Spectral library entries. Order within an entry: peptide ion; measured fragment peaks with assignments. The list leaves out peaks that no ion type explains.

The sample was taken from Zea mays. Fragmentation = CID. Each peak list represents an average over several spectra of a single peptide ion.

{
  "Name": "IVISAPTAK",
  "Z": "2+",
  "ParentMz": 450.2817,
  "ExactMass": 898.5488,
  "x": [185.164,213.156,300.190,319.190,341.180,357.166,398.230,416.243,417.240,487.281,556.299,574.308,687.392,786.461],
  "i": [76,50,34,75,33,98,97,542,152,228,78,758,999,185],
  "ion": ["a2","b2","internal VIS","y3","internal APTA","internal SAPT","y4-H2O","y4","y4 isotope","y5","y6-H2O","y6","y7","y8"]
}
ID confidence: confident